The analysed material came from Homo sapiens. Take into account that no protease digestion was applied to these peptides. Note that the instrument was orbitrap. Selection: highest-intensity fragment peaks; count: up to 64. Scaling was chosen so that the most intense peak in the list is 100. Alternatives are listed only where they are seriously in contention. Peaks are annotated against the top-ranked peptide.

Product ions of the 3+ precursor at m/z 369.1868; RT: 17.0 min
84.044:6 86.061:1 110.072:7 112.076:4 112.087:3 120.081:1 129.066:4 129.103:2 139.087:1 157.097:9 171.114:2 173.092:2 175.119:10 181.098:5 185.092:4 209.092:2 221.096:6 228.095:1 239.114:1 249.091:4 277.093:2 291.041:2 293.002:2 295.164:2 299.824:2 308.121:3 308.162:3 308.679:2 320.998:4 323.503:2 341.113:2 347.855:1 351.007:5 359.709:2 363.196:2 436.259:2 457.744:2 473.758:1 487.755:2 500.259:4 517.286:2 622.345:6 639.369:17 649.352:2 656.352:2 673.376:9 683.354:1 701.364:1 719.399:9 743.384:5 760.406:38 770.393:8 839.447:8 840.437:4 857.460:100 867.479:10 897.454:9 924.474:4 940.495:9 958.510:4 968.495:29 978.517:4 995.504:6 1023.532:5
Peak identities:
- 857.460: y(8)
- 760.406: y(7)
- 175.119: y(1)
- 673.376: y(6)
- 157.097: int GV
- 940.495: y(9)-H2O
- 839.447: y(8)-H2O
- 221.096: a(2)
- 84.044: imm E-H2O
- 743.384: y(7)-NH3
- 500.259: y(4)-NH3
- 958.510: y(9)
- 185.092: b(2)-CH4SO
- 249.091: b(2)
- 840.437: y(8)-NH3
- 112.087: imm R-NH3
- 656.352: y(6)-NH3
- 129.103: int GV-CO
- 517.286: y(4)
- 308.679: y(5)^2
- 347.855: precursor-CH4SO^3
Peptide candidates:
1. M[Oxidation]TPSGVGRER | confident
PTMs: oxidation on M1
Precursor mass error: +3.6 ppm
Bonds covered: 7 of 9
From protein: Pyridoxal-dependent decarboxylase domain-containing protein 1 (PDXDC1, Q6P996)
Protein's organism: Homo sapiens